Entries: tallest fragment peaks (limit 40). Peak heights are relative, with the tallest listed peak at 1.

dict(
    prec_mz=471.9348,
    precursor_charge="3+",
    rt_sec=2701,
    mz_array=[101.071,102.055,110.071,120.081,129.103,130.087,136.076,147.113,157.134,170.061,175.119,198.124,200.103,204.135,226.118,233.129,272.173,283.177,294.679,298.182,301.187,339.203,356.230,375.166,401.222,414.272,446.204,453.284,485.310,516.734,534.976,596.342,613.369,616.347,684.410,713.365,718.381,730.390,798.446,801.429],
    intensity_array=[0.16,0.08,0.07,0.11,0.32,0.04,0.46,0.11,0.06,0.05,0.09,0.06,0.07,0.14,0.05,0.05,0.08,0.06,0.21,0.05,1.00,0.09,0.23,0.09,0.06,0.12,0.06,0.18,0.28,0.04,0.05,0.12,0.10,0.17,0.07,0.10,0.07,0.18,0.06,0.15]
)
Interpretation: KLNPYNAQALPGK - 99%
Modifications: none | Formula: C64H104N18O18 | Precursor error: +3.5 ppm | Matched intensity: 80% | Measured neutral mass: 1412.783 Da
Fragment annotation: 101.071 -> imm Q | 129.103 -> y1-H2O+ | 130.087 -> y1-NH3+ | 136.076 -> imm Y | 147.113 -> y1+ | 200.103 -> int(AQ) | 204.135 -> y2+ | 283.177 -> y3-H2O+ | 301.187 -> y3+ | 339.203 -> b3-NH3+ | 356.230 -> b3+ | 375.166 -> int(NPY) | 401.222 -> b7++ | 414.272 -> y4+ | 446.204 -> int(PYNA) | 453.284 -> b4+ | 485.310 -> y5+ | 596.342 -> y6-NH3+ | 613.369 -> y6+ | 616.347 -> b5+ | 684.410 -> y7+ | 713.365 -> b6-NH3+ | 730.390 -> b6+ | 798.446 -> y8+ | 801.429 -> b7+

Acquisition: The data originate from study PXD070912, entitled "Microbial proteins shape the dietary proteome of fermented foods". Recorded for this sample: material: tempeh; extract: SDS lysate, S-Trap tryptic peptides. The proteins were cleaved with trypsin. Mass spectrometer Orbitrap Exploris 480, fragmentation HCD.